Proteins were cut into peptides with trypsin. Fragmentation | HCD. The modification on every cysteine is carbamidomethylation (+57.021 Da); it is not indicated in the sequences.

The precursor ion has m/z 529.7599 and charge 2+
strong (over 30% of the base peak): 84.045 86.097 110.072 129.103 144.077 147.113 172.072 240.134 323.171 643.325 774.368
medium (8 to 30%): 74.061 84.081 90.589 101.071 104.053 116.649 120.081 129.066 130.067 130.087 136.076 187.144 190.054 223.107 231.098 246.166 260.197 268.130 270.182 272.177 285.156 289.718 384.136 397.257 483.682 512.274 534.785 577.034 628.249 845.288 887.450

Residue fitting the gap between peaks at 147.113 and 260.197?
The difference is 113.084, which corresponds to leucine or isoleucine (L/I), residue mass 113.084.

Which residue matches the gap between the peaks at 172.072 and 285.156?
Peak-to-peak difference 113.084; matches leucine or isoleucine (L/I), residue mass 113.084.

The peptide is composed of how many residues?
It contains 8 residues.

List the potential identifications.
[+43.0058]-QLMMDHIK
Confidence: near certain

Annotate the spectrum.
Q-NH3 immonium 84.045 | K-NH3 immonium 84.081 | L/I immonium 86.097 | Q immonium 101.071 | M immonium 104.053 | H immonium 110.072 | y1-H2O 129.103 | y1-NH3 130.087 | a1 144.077 | y1 147.113 | b1 172.072 | y2 260.197 | b2-NH3 268.130 | b2 285.156 | internal MDH 384.136 | y3 397.257 | y5 643.325 | y6 774.368 | y7 887.450

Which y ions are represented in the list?
y1, y2, y3, y5, y6 and y7.

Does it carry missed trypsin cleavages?
No.